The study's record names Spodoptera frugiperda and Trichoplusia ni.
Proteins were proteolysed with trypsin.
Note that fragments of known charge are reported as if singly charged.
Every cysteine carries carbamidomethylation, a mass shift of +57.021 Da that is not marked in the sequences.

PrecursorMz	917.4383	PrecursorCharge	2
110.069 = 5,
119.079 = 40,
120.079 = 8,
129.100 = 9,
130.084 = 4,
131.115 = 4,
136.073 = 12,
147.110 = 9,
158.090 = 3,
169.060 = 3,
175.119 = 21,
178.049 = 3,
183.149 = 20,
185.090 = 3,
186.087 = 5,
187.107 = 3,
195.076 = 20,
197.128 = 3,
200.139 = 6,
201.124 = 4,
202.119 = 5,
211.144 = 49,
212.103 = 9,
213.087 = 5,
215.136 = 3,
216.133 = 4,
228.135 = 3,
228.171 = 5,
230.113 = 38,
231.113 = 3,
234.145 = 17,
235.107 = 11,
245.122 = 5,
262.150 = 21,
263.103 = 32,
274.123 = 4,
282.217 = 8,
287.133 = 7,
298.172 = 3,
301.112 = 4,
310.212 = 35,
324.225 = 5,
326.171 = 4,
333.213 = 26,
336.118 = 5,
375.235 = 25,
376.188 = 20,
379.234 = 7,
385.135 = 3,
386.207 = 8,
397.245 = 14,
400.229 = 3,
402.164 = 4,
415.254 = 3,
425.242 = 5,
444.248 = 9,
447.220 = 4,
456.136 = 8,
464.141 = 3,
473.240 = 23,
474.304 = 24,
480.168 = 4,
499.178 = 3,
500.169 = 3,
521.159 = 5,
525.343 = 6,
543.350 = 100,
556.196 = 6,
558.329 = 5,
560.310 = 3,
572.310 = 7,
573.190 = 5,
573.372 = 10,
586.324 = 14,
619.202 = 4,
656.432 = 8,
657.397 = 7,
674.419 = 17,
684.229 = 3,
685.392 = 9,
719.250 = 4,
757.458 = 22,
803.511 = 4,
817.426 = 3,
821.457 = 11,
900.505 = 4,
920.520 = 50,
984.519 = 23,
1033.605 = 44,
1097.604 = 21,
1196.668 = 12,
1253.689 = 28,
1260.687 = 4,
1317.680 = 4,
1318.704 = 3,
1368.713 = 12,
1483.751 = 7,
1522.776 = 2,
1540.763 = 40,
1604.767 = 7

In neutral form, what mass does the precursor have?
From (m/z − 1.00728) × 2 we get 1832.862 Da.

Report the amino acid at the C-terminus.
R, arginine.

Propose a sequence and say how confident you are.
TQGDDGYLYM(+15.99)TVVLSR, probability 99%

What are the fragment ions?
136.073 -> imm(Y); 158.090 -> y1-NH3; 175.119 -> y1; 202.119 -> a2; 212.103 -> b2-H2O; 213.087 -> b2-NH3; 230.113 -> b2; 245.122 -> y2-NH3; 262.150 -> y2; 287.133 -> b3; 301.112 -> internal QGD; 336.118 -> internal DGY; 375.235 -> y3; 385.135 -> b4-NH3; 402.164 -> b4; 474.304 -> y4; 499.178 -> b5-H2O; 556.196 -> b6-H2O; 573.372 -> y5; 657.397 -> y6-NH3; 674.419 -> y6; 757.458 -> y7-CH4SO; 821.457 -> y7; 920.520 -> y8-CH4SO; 984.519 -> y8; 1033.605 -> y9-CH4SO; 1097.604 -> y9; 1196.668 -> y10-CH4SO; 1253.689 -> y11-CH4SO; 1317.680 -> y11; 1368.713 -> y12-CH4SO; 1483.751 -> y13-CH4SO; 1540.763 -> y14-CH4SO; 1604.767 -> y14